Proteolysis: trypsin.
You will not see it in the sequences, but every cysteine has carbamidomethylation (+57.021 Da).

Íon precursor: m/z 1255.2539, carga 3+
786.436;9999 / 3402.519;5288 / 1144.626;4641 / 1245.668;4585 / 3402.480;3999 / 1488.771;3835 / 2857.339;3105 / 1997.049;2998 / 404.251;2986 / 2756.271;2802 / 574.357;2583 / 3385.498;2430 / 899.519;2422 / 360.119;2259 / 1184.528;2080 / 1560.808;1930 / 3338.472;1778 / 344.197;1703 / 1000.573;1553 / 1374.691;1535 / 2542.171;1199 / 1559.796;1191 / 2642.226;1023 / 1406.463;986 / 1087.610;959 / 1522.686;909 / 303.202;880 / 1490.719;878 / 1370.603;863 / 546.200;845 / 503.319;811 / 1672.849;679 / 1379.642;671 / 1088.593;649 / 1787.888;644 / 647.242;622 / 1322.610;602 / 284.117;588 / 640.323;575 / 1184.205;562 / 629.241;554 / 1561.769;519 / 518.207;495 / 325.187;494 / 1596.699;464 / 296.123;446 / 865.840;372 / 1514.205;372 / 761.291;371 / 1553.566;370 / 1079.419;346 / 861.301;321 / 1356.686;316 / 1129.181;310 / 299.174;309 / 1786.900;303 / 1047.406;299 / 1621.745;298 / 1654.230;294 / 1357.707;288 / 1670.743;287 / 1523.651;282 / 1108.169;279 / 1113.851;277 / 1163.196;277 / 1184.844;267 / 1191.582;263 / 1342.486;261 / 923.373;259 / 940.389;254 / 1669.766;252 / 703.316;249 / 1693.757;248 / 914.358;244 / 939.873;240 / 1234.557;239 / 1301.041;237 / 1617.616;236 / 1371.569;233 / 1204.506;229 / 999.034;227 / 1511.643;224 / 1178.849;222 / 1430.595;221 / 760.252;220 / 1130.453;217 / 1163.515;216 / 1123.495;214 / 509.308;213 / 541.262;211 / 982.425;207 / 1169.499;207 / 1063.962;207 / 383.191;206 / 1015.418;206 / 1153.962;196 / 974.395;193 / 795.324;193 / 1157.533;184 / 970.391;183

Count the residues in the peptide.
The peptide is 34 residues long.

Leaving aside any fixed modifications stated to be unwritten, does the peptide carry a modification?
Yes, modified as follows: oxidation on M6.

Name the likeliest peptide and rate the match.
- ITFPDM[Oxidation]WTNTCCSHPLNLANETGSTLPDAVTGVK	confident

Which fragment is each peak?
{"NLA internal": 299.174, "y3": 303.202, "PLN internal": 325.187, "b3-H2O": 344.197, "PDM[Oxidation] internal": 360.119, "PDAV internal": 383.191, "y4": 404.251, "y5": 503.319, "PLNLA internal": 509.308, "PDAVTG internal": 541.262, "PDM[Oxidation]W internal": 546.200, "y6": 574.357, "b6-H2O": 703.316, "PDM[Oxidation]WTN internal": 761.291, "y8": 786.436, "y9": 899.519, "y20 2+": 999.034, "y10": 1000.573, "y11": 1087.610, "y12": 1144.626, "y13": 1245.668, "y14-H2O": 1356.686, "y14-NH3": 1357.707, "y14": 1374.691, "y15": 1488.771, "y16": 1559.796, "y16 M+1": 1560.808, "y17": 1672.849, "y18": 1786.900, "y18 M+1": 1787.888, "y20": 1997.049, "y25": 2642.226, "y26": 2756.271, "y27": 2857.339, "y31-NH3": 3385.498, "y31": 3402.519}